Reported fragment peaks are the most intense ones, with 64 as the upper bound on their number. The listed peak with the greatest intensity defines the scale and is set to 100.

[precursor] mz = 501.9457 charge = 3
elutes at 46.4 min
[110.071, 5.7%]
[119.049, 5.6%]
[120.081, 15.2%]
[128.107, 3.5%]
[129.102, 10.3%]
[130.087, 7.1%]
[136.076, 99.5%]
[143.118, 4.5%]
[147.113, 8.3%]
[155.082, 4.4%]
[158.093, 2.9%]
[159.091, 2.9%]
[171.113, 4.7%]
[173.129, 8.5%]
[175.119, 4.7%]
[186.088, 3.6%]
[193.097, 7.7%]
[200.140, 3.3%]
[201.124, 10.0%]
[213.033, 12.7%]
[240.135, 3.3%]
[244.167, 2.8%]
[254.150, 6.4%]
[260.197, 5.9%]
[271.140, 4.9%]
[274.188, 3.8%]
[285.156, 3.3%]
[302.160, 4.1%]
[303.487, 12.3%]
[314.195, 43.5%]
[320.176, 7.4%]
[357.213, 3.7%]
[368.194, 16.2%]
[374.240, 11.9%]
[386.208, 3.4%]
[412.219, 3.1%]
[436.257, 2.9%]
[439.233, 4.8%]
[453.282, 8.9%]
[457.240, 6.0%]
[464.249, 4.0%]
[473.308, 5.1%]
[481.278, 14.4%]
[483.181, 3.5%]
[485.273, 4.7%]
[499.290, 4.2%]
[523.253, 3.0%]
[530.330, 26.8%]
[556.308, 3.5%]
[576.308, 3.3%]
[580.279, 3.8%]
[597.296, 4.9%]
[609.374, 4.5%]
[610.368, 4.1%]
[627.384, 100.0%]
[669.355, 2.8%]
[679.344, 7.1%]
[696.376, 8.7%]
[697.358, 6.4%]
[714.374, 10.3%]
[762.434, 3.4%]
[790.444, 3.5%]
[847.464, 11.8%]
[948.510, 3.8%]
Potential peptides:
* VTGLNATGYPGVNLK	0.99
Chemical formula: C67H110N18O21
Bond coverage: 11 of 14
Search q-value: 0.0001
Precursor neutral mass: 1502.815 Da
Annotation: 147.113 -> y1; 260.197 -> y2; 374.240 -> y3; 473.308 -> y4; 530.330 -> y5; 627.384 -> y6; 314.195 -> y6 2+; 790.444 -> y7; 847.464 -> y8; 948.510 -> y9; 201.124 -> b2; 485.273 -> b5; 556.308 -> b6; 714.374 -> b8; 129.102 -> y1-H2O; 130.087 -> y1-NH3; 357.213 -> y3-NH3; 240.135 -> b3-H2O; 696.376 -> b8-H2O; 697.358 -> b8-NH3; 173.129 -> a2; 143.118 -> GL-CO internal; 155.082 -> PG internal; 158.093 -> NA-CO internal; 171.113 -> GL internal; 186.088 -> NA internal; 254.150 -> PGV internal; 271.140 -> GVN internal; 285.156 -> GLN internal; 368.194 -> PGVN internal; 481.278 -> PGVNL internal; 136.076 -> imm(Y)

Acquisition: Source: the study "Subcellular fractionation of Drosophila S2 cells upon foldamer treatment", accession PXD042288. The sample was prepared from Drosophila melanogaster. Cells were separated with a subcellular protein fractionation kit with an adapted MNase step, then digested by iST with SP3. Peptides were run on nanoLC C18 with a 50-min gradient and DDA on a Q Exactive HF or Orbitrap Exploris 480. Recorded for this sample: material: cultured cells; medium: Schneider's Drosophila medium; time: 48 h. Protease used: trypsin. MS instrument: Q Exactive HF | fragmentation: HCD.